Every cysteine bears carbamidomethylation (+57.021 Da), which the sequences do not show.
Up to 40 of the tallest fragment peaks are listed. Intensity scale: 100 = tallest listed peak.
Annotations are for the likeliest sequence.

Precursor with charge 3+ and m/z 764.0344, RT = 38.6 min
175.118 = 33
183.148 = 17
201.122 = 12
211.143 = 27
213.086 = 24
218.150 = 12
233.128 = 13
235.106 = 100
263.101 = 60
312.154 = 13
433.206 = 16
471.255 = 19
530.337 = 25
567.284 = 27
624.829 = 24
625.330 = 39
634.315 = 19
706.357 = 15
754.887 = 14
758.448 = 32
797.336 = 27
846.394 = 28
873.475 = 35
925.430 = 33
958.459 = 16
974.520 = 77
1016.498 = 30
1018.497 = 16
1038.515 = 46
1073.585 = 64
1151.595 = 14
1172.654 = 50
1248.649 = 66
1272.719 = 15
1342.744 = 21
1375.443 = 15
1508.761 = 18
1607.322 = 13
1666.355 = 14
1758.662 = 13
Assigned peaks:
175.118 → y1
183.148 → int. PI-CO
211.143 → int. PI
213.086 → int. DP
235.106 → a2
263.101 → b2
471.255 → int. PYPI
567.284 → y4
624.829 → y10^2
706.357 → y11^2
754.887 → y12^2
797.336 → y6
925.430 → y7
1038.515 → y8
1151.595 → y9
1248.649 → y10
1508.761 → y12
Match: DFIYQDPYPILKDDTQYR
Confidence: 99%
Chemical formula: C106H152N24O33; Theoretical neutral mass: 2289.0954 Da; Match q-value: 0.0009; Organism: Flavobacterium johnsoniae; Observed mass: 2289.081 Da

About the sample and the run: The material is from Flavobacterium johnsoniae UW101. Sample details: strain: UW101; material: soluble fraction; extract: SDS-PAGE gel bands, trypsin digest. The protease used was trypsin. The instrument in this experiment was Orbitrap Fusion Lumos.